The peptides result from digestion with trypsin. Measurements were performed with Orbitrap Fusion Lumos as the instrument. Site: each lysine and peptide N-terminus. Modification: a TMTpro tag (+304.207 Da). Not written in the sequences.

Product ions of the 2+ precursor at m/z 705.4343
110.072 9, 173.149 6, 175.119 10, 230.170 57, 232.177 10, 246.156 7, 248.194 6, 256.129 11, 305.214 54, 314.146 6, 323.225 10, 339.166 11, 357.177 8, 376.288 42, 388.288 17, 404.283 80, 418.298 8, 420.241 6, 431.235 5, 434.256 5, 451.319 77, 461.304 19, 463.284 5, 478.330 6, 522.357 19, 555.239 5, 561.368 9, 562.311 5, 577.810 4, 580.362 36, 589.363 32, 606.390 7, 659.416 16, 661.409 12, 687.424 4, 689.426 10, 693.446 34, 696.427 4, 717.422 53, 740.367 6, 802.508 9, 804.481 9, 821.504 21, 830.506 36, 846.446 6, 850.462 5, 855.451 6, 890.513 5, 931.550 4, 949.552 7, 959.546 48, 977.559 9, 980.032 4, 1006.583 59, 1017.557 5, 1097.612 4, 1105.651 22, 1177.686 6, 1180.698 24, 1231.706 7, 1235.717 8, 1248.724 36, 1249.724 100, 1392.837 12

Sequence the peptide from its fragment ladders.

Precursor m/z 705.4343, charge 2+, neutral mass 1408.854 Da.

For the y series, read from the C-terminus and start from water plus a proton (19.018):
y1 451.319: +432.301 = K(+304.21)
y2 580.362: +129.043 = E
y3 693.446: +113.084 = L/I
y4 821.504: +128.058 = Q
y6 1006.583: +185.079 = a gap that fits A + N, or G + Q (order open)
Subtract the last y ion from the whole peptide (MH+): 403.28 = V with the terminal +304.21

b ions read from the N-terminal end; the starting point is a proton (1.007):
b1 404.283: +403.276 = V with the terminal +304.21
b2 461.304: +57.021 = G
b3 589.363: +128.059 = Q
b4 717.422: +128.059 = Q
b5 830.506: +113.084 = L/I
b6 959.546: +129.040 = E
Delta mass, final b ion to full peptide (MH+ minus water): 432.30 = K(+304.21)

The peptide assignment is VGQQLEK, for which the calculated mass is 1408.854 Da. The ladders do not distinguish L from I.

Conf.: 99%
Fragment annotation:
* 404.283 = b1
* 451.319 = y1
* 1006.583 = y6
* 305.214 = cleaved tag
* 717.422 = b4
* 959.546 = b6
* 376.288 = a1
* 580.362 = y2
* 830.506 = b5
* 693.446 = y3
* 589.363 = b3
* 821.504 = y4
* 461.304 = b2
* 689.426 = a4
* 561.368 = a3
* 804.481 = y4-NH3
* 802.508 = a5
* 314.146 = int GQQ
* 696.427 = p-H2O++
* 931.550 = y5-H2O